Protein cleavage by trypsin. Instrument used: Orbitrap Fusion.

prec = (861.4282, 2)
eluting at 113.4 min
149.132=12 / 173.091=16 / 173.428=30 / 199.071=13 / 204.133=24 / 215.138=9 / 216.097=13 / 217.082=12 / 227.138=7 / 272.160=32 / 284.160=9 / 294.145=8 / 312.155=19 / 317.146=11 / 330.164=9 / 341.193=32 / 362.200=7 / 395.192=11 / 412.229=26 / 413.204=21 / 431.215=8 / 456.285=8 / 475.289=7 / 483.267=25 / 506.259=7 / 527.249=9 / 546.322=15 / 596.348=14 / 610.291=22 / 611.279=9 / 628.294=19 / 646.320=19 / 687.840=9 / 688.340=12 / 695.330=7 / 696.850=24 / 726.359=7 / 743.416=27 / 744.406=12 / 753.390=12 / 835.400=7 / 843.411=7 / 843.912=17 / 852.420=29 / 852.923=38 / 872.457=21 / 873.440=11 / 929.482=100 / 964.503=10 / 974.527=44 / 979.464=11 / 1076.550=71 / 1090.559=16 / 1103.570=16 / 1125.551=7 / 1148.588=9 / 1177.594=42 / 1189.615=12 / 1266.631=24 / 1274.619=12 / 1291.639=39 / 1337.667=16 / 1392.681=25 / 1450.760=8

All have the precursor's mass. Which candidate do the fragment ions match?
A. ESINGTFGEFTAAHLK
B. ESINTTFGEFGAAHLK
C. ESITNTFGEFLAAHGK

Answer: C (ESITNTFGEFLAAHGK). A count of matched b and y ions gives 5 for A, 11 for B and 18 for C.

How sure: very high, 99%
Matched peaks:
m/z 199.07: b2-H2O
m/z 204.13: y2
m/z 215.14: int. IT
m/z 216.10: int. TN
m/z 217.08: b2
m/z 312.16: b3-H2O
m/z 317.15: int. TNT
m/z 330.16: b3
m/z 341.19: y3
m/z 412.23: y4
m/z 413.20: b4-H2O
m/z 431.22: b4
m/z 483.27: y5
m/z 527.25: b5-H2O
m/z 596.35: y6
m/z 628.29: b6-H2O
m/z 646.32: y12^2
m/z 687.84: y13-H2O^2
m/z 688.34: y13-NH3^2
m/z 696.85: y13^2
m/z 743.42: y7
m/z 753.39: y14^2
m/z 852.42: precursor-H2O^2
m/z 852.92: precursor-NH3^2
m/z 872.46: y8
m/z 929.48: y9
m/z 1076.55: y10
m/z 1177.59: y11
m/z 1274.62: y12-NH3
m/z 1291.64: y12
m/z 1392.68: y13